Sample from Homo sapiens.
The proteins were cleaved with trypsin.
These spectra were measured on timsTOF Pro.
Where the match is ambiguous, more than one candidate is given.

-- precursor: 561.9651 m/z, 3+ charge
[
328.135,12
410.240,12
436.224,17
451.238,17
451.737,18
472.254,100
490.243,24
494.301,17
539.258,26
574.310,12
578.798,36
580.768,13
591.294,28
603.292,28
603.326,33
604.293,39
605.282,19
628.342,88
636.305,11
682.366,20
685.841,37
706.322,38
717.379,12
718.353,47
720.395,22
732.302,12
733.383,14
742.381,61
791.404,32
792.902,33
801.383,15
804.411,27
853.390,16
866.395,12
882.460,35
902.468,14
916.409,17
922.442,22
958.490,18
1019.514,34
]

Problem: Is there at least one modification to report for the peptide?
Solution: Modifications to report: none.

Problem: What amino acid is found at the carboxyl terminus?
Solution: It is lysine (K).

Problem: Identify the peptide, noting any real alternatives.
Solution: VTIVDHHSATESFIK
Conf.: 99%

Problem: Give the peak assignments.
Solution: 436.224 -> b(8)-H2O²⁺ | 494.301 -> y(4) | 578.798 -> y(10)²⁺ | 636.305 -> y(11)²⁺ | 685.841 -> y(12)²⁺ | 733.383 -> y(13)-H2O²⁺ | 742.381 -> y(13)²⁺ | 792.902 -> y(14)²⁺ | 882.460 -> y(8) | 1019.514 -> y(9)

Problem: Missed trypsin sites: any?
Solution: The peptide contains none.

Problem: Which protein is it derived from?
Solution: Nitric oxide synthase 1 (NOS1, P29475), residues 651 to 665.

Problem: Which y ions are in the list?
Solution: y4, y8, y9, y10, y11, y12, y13 and y14.